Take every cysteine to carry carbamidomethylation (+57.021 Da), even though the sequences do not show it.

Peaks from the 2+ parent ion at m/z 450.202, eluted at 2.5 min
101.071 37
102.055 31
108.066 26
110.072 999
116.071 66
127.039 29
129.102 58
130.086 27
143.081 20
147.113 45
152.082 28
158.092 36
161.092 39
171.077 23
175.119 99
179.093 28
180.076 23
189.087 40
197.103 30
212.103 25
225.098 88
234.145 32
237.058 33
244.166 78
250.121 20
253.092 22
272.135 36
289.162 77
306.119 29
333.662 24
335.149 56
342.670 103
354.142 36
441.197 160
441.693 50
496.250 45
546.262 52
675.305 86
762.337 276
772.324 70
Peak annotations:
101.071	Q immonium
102.055	E immonium
110.072	H immonium
158.092	y1-NH3
175.119	y1
197.103	a2
225.098	b2
272.135	y2-NH3
289.162	y2
354.142	b3
441.197	prec-H2O(2+)
441.693	prec-NH3(2+)
546.262	y4
675.305	y5
762.337	y6
Best candidate: HSEQENR (very strong)
Molecular formula: C34H54N14O15
Theoretical neutral mass: 898.3893 Da
Explained intensity: 68%
Cleavages seen: 5 of 6
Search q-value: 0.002
Organism: Brugia malayi
Observed mass: 898.389 Da
Termini: one end was not made by the enzyme

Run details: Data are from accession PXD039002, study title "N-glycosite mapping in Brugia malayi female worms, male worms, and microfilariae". The sample was obtained from Brugia malayi. Conditions of this sample: material: whole worms; time: adult male; treatment: PNGase F deglycosylation in 18O water; extract: total tryptic peptides (no enrichment). For digestion, trypsin was used. What were the spectra measured on? Q Exactive.